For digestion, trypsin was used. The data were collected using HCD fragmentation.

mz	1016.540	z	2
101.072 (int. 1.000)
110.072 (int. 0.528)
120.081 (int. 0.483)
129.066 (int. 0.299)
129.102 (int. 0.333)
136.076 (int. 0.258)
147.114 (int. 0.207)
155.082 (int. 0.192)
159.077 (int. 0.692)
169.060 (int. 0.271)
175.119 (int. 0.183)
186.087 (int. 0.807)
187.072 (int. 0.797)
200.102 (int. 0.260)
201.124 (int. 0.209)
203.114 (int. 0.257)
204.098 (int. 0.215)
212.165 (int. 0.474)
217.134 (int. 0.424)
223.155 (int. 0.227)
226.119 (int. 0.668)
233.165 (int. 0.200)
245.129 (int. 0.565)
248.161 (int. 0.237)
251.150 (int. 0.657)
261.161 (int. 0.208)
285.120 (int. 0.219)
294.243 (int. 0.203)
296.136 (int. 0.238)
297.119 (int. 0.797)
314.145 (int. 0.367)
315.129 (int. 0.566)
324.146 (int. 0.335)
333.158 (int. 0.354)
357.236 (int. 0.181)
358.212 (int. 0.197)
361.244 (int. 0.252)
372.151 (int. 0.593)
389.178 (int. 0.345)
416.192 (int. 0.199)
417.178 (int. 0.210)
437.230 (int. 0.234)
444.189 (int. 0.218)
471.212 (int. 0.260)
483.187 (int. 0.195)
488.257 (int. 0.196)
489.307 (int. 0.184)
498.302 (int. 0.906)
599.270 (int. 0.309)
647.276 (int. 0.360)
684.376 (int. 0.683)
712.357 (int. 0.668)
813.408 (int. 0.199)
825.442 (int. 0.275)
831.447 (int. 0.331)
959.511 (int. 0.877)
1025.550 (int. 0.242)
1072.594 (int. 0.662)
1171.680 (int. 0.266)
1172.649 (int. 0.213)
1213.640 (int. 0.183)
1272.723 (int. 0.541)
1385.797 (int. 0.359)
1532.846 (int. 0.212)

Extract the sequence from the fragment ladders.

Precursor m/z 1016.540 at 2+ works out to 2031.065 Da neutral mass.

The y series is read from the C-terminus and starts from water plus a proton (19.018):
y1 147.114: +128.096 = K
y2 248.161: +101.047 = T
y3 361.244: +113.083 = L/I
y4 498.302: +137.058 = H
y5 684.376: +186.074 = W
y6 831.447: +147.071 = F
y 959.511: +128.064 = possibly Q, or A + G (order not shown)
y 1072.594: +113.083 = L/I
y 1171.680: +99.086 = V
y 1272.723: +101.043 = T
y 1385.797: +113.074 = L/I
y 1532.846: +147.049 = F
Taking the last y ion from MH+ leaves 499.23 = an unread stretch

b series | from N-terminus | start H+ (1.007):
b 187.072: +186.065 = possibly W, or A + D, or E + G (order not shown)
b 315.129: +128.057 = Q
b 372.151: +57.022 = G
b 647.276: +275.125 = possibly F + Q, or K + M(+15.99) (order not shown)

Between the cleavages of b 372.151 and y 1532.846, by the precursor mass: 128.08 = Q

Result: (186.065 Da)QGQFLTVL(128.064 Da)FWHLTK, incomplete where a mass is shown. Any L could be I.

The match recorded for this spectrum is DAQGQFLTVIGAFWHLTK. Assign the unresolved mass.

186.065: DA, 186.064 by calculation
128.064: GA, 128.059 by calculation
Peptide mass: 2031.058 Da (calculated).

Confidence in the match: 0.99
Matched peaks: 101.072 -> Q immonium; 110.072 -> H immonium; 120.081 -> F immonium; 129.066 -> internal GA; 129.102 -> y1-H2O; 147.114 -> y1; 159.077 -> a2; 169.060 -> b2-H2O; 186.087 -> internal QG; 187.072 -> b2; 200.102 -> internal AQ; 201.124 -> internal TV; 223.155 -> internal HL-CO; 233.165 -> internal FL-CO; 248.161 -> y2; 251.150 -> internal HL; 261.161 -> internal FL; 297.119 -> b3-H2O; 314.145 -> internal QGQ; 315.129 -> b3; 324.146 -> internal WH; 333.158 -> internal GQF; 361.244 -> y3; 372.151 -> b4; 437.230 -> internal WHL; 471.212 -> internal FWH; 483.187 -> b5-NH3; 498.302 -> y4; 647.276 -> b6; 684.376 -> y5; 831.447 -> y6; 959.511 -> y8; 1072.594 -> y9; 1171.680 -> y10; 1272.723 -> y11; 1385.797 -> y12; 1532.846 -> y13